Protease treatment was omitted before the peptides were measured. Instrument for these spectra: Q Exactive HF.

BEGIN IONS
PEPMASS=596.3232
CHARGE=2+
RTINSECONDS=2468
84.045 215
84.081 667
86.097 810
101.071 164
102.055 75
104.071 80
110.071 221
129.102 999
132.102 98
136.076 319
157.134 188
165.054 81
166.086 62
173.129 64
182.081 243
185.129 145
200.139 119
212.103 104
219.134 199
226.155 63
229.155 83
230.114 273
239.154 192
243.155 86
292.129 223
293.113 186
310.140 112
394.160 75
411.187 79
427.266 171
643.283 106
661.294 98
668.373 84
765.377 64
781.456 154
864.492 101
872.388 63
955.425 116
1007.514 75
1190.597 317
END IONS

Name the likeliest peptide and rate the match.
LAKNPSGLTQY
How sure: 0.99

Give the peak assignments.
182.081 [y(1)], 310.140 [y(2)], 411.187 [y(3)], 765.377 [y(7)], 1007.514 [y(9)], 185.129 [b(2)], 427.266 [b(4)], 668.373 [b(7)], 781.456 [b(8)], 292.129 [y(2)-H2O], 293.113 [y(2)-NH3], 394.160 [y(3)-NH3], 864.492 [b(9)-H2O], 157.134 [a(2)], 84.045 [imm Q-NH3], 84.081 [imm K-NH3], 86.097 [imm L/I], 101.071 [imm Q], 136.076 [imm Y]

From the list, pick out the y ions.
y1, y2, y3, y7 and y9.

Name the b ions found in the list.
b2, b4, b7 and b8.

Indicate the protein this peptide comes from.
Stalled ribosome sensor GCN1 (GCN1, Q92616, Homo sapiens), residues 866 to 876.